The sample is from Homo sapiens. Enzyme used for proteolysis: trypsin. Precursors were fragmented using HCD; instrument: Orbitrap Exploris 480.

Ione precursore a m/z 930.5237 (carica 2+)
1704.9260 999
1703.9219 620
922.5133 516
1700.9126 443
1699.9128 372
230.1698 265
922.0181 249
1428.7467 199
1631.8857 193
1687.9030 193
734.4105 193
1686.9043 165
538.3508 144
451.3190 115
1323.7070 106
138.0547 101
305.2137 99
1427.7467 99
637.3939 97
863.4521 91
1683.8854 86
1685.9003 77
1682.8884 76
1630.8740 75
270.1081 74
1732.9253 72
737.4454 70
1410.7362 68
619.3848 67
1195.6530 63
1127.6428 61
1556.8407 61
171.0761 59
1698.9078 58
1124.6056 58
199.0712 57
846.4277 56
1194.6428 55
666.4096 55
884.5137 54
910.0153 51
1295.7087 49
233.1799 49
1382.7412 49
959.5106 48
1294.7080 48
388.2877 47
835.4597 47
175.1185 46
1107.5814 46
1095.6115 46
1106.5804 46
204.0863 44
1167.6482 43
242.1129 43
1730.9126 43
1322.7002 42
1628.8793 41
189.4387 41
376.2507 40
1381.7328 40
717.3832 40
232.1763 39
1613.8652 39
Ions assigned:
305.2137 → whole tag
376.2507 → b1
451.3190 → y1
538.3508 → y2
619.3848 → b3
666.4096 → y3
717.3832 → b4-17
734.4105 → b4
737.4454 → y4
835.4597 → a5
846.4277 → b5-17
863.4521 → b5
884.5137 → y5
922.0181 → p-17^2
922.5133 → p-17^2 isotope
959.5106 → b6-17
1106.5804 → b7-17
1107.5814 → b7-17 isotope
1194.6428 → b8
1195.6530 → b8 isotope
1294.7080 → a9
1295.7087 → a9 isotope
1322.7002 → b9
Likeliest peptide: [+304.2071]-ASRDEIFAQSK[+304.2071], almost certain
Molecular formula: C69[13C]14H136N18[15N]4O25
Theoretical neutral mass: 1859.0398 Da
Explained intensity: 29%
Cleavages seen: 9 of 10
Protein match: Myosin-10 (MYH10, P35580)
Location: 1666-1676
Organism: Homo sapiens
Order not fixed by the main ion series: S2-R3